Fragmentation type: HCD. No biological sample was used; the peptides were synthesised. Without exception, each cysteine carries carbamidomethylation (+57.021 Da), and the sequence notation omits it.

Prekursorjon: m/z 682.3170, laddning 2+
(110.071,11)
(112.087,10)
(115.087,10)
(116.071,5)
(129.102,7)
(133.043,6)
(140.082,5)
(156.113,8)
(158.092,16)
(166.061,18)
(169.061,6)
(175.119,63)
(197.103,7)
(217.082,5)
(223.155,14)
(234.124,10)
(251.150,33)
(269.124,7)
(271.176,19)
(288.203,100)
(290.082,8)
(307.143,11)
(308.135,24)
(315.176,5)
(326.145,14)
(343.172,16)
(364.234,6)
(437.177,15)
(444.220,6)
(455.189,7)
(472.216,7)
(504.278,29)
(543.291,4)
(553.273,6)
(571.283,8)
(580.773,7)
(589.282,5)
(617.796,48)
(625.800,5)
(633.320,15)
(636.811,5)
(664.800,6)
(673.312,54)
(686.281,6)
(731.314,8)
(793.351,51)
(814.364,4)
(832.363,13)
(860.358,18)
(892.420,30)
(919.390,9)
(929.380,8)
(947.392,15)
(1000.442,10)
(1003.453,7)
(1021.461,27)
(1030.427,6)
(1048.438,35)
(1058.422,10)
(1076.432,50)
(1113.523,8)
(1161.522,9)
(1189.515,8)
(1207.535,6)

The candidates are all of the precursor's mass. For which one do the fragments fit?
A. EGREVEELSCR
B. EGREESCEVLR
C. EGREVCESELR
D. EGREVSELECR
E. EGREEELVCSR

Selected: C, EGREVCESELR.

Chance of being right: 99%
Peak annotations: 175.119 = y1; 288.203 = y2; 504.278 = y4; 633.320 = y5; 793.351 = y6; 892.420 = y7; 1021.461 = y8; 589.282 = y9²⁺; 617.796 = y10²⁺; 343.172 = b3; 472.216 = b4; 571.283 = b5; 731.314 = b6; 860.358 = b7; 947.392 = b8; 1076.432 = b9; 1189.515 = b10; 158.092 = y1-NH3; 271.176 = y2-NH3; 1003.453 = y8-H2O; 580.773 = y9-NH3²⁺; 169.061 = b2-H2O; 326.145 = b3-NH3; 455.189 = b4-NH3; 553.273 = b5-H2O; 929.380 = b8-H2O; 1058.422 = b9-H2O; 315.176 = a3; 444.220 = a4; 543.291 = a5; 832.363 = a7; 919.390 = a8; 1048.438 = a9; 1161.522 = a10; 673.312 = parent-H2O²⁺; 217.082 = ES internal; 290.082 = CE internal; 112.087 = imm R-NH3; 133.043 = imm C(cam)